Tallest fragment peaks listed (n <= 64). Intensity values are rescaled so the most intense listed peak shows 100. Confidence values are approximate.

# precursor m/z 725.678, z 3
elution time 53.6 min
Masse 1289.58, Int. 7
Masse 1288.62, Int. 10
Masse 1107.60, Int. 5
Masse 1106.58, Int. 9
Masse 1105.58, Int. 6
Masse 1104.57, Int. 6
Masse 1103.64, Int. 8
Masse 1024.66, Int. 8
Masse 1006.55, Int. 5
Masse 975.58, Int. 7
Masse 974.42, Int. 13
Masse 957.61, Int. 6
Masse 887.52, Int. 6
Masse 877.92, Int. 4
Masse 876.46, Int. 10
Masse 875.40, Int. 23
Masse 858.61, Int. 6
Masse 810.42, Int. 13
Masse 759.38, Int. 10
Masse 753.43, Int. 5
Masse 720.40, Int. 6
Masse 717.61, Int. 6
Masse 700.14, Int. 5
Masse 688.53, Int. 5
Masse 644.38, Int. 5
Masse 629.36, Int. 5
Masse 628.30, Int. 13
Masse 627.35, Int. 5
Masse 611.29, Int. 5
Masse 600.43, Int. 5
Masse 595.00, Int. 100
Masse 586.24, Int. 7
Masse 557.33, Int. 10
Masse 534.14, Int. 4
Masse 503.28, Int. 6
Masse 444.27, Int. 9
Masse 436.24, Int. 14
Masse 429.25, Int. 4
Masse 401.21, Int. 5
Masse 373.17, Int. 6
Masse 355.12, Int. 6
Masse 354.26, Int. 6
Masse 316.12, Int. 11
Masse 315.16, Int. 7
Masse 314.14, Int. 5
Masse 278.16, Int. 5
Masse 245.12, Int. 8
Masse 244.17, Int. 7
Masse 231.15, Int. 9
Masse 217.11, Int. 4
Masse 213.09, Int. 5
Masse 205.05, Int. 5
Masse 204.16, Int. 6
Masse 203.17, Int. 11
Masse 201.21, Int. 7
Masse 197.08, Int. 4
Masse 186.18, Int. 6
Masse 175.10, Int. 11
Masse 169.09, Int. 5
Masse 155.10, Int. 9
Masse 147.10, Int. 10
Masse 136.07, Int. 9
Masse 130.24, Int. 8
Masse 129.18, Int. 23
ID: KDEAIAMQGQEVYDRYMK
Probability: 99%
Close rivals: none close
Molecular formula: C93H147N25O31S2
Intensity explained: 36%
Protein: Methoxy mycolic acid synthase 1 (MSMEG_0913, A0QQX8)
Residues: 250-267
Observed mass: 2174.012 Da
Annotated peaks:
- 129.18: y1-H2O
- 136.07: imm Y
- 147.10: y1
- 244.17: b2
- 278.16: y2
- 355.12: b3-H2O
- 373.17: b3
- 444.27: b4
- 557.33: b5
- 611.29: b6-NH3
- 628.30: b6
- 629.36: b6 iso1
- 759.38: b7
- 875.40: y6
- 876.46: y6 iso1
- 887.52: b8
- 974.42: y7
- 975.58: y7 iso1
- 1103.64: y8
- 1104.57: y8 iso1
- 1288.62: y10
- 1289.58: y10 iso1

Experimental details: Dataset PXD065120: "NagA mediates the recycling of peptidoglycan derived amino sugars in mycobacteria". Material from Mycolicibacterium smegmatis was analysed. The protein sample was treated with trypsin for digestion. Instrument for these spectra: Orbitrap Fusion. Fragments were measured at unit resolution, so match them within 0.5 m/z.